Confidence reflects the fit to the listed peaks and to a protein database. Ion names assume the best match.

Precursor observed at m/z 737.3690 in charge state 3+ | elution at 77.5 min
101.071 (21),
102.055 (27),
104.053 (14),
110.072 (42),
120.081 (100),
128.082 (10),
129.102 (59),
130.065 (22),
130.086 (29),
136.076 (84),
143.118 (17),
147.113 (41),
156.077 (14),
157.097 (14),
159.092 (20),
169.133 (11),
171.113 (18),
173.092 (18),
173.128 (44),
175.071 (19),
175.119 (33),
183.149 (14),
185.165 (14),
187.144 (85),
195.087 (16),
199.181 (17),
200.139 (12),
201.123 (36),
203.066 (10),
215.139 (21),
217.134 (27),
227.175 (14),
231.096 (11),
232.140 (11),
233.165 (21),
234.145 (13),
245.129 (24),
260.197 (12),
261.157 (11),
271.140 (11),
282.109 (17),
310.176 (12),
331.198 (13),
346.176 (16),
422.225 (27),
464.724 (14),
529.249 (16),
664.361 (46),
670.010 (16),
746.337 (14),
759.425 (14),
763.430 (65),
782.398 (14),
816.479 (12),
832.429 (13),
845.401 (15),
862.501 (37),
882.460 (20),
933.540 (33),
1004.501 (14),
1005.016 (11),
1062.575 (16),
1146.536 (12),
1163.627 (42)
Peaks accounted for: {"147.113": "y1", "234.145": "y2", "422.225": "y4", "664.361": "y5", "763.430": "y6", "862.501": "y7", "933.540": "y8", "1062.575": "y9", "1163.627": "y10", "782.398": "y14²⁺", "882.460": "y16²⁺", "670.010": "y18³⁺", "203.066": "b2", "129.102": "y1-H2O", "130.086": "y1-NH3", "159.092": "y3-H2O²⁺", "282.109": "b3-H2O", "175.071": "a2", "346.176": "internal-PFT", "102.055": "imm(E)", "120.081": "imm(F)"}
Best match: DSPFTVEDGVTEAVVK(+114.04)STSK (confident)
Molecular formula: C94H152N24O37
Theoretical neutral mass: 2209.0750 Da
Mass error: +4.6 ppm
Explained intensity: 43%
Cleavages seen: 12 of 19
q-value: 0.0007
Neutral mass: 2209.085 Da
Residues the ladder does not order: D1-S2, P3-F4, T5-V6, E7-V10, S17-T18

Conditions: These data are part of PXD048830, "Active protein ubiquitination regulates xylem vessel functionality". Taxon: Arabidopsis thaliana. Cleavage enzyme: trypsin. MS/MS on Q Exactive Plus, fragmentation by HCD.